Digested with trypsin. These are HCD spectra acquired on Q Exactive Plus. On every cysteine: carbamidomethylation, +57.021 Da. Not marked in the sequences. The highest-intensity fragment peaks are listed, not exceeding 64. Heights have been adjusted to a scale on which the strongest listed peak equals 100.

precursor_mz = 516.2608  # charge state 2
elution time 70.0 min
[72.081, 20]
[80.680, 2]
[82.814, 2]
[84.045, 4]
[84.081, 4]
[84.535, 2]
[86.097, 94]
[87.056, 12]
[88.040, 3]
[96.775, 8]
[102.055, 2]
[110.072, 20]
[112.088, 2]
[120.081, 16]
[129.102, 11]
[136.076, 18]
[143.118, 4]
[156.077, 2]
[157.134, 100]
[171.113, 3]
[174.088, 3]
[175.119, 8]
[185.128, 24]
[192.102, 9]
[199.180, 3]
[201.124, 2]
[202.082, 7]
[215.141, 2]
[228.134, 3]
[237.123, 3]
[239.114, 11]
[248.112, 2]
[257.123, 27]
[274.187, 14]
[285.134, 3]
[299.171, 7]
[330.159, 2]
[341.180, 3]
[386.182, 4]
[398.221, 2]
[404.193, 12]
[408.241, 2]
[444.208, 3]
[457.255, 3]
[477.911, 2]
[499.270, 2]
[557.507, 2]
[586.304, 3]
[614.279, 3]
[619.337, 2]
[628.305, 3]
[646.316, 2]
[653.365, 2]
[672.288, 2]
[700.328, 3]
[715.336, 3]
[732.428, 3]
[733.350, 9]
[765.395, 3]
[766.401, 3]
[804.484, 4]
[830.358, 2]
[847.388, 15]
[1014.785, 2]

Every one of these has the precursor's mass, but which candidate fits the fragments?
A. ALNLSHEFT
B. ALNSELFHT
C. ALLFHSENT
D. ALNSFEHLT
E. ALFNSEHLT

B, that is, ALNSELFHT.

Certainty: confident
Annotation:
m/z 157.134: a2
m/z 86.097: imm L/I
m/z 257.123: y2
m/z 185.128: b2
m/z 110.072: imm H
m/z 120.081: imm F
m/z 847.388: y7
m/z 87.056: imm N
m/z 404.193: y3
m/z 239.114: y2-H2O
m/z 733.350: y6
m/z 299.171: b3
m/z 202.082: int NS
m/z 386.182: y3-H2O
m/z 84.045: imm E-H2O
m/z 285.134: int FH
m/z 174.088: int NS-CO
m/z 444.208: int LNSE
m/z 228.134: int LN
m/z 628.305: y5-H2O
m/z 715.336: y6-H2O
m/z 499.270: y4-H2O
m/z 646.316: y5
m/z 830.358: y7-NH3
m/z 102.055: y1-H2O